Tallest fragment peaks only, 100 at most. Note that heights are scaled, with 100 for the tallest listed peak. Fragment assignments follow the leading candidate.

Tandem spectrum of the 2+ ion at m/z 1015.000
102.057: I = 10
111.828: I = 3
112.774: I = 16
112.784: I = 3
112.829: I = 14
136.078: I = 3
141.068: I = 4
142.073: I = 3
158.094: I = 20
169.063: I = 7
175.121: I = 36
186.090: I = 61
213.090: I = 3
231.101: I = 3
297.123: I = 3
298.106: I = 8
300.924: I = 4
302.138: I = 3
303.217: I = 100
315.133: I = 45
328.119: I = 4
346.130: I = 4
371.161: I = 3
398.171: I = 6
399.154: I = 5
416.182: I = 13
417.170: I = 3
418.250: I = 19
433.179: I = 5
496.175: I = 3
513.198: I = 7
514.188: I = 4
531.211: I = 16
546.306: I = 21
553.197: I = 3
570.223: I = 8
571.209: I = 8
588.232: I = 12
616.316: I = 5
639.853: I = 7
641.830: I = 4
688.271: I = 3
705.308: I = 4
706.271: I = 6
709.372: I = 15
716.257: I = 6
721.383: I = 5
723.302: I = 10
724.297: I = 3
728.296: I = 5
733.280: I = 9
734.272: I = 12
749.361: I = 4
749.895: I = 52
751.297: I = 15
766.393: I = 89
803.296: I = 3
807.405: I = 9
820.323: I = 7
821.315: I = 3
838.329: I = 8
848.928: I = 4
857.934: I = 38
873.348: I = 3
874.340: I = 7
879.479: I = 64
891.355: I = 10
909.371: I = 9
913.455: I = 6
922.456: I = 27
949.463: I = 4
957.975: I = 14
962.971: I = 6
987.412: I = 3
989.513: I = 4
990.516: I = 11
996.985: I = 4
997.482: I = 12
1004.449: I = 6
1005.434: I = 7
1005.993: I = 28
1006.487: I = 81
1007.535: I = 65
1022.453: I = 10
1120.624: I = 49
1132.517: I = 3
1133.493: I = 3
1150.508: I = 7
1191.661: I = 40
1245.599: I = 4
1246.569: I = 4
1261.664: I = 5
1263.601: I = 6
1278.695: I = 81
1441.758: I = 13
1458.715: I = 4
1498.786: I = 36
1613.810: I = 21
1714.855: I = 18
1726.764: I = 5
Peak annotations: y1 at 175.121, y2 at 303.217, y3 at 418.250, y4 at 546.306, y5 at 709.372, y6 at 766.393, y7 at 879.479, y8 at 1007.535, y9 at 1120.624, y10 at 1191.661, y11 at 1278.695, y11++ at 639.853, y12 at 1441.758, y12++ at 721.383, y13 at 1498.786, y13++ at 749.895, y14 at 1613.810, y14++ at 807.405, y15 at 1714.855, y15++ at 857.934, y16++ at 922.456, y17++ at 957.975, b2 at 186.090, b3 at 315.133, b4 at 416.182, b5 at 531.211, b6 at 588.232, b7 at 751.297, b8 at 838.329, b9 at 909.371, b10 at 1022.453, b11 at 1150.508, b12 at 1263.601, b16 at 1726.764, y6-NH3 at 749.361, y8-NH3 at 990.516, y11-NH3 at 1261.664, y15-H2O++ at 848.928, y16-H2O++ at 913.455, y17-NH3++ at 949.463, b2-NH3 at 169.063, b3-H2O at 297.123, b3-NH3 at 298.106, b4-H2O at 398.171, b4-NH3 at 399.154, b5-H2O at 513.198, b5-NH3 at 514.188, b6-H2O at 570.223, b6-NH3 at 571.209, b7-NH3 at 734.272, b8-H2O at 820.323, b9-H2O at 891.355, b10-H2O at 1004.449, b10-NH3 at 1005.434, b11-NH3 at 1133.493, b12-H2O at 1245.599, b12-NH3 at 1246.569, a2 at 158.094, a7 at 723.302, precursor-H2O++ at 1005.993, precursor-NH3++ at 1006.487, int(ET-H2O) at 213.090, int(ET) at 231.101, int(AET) at 302.138, int(ETD-H2O) at 328.119, int(ETD) at 346.130, E immonium at 102.057, Y immonium at 136.078
Ranking:
1) NAETDGYSALQLGYQDKR | 99%
Modified residues: none | Monoisotopic mass: 2027.9548 Da | Explained intensity: 89% | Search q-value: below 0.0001 | Precursor neutral mass: 2027.985 Da | Order taken from the database: none

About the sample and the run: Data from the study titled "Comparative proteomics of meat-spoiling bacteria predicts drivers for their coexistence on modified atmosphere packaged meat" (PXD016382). Proteins were proteolysed with trypsin. Measured on Q Exactive HF-X (HCD).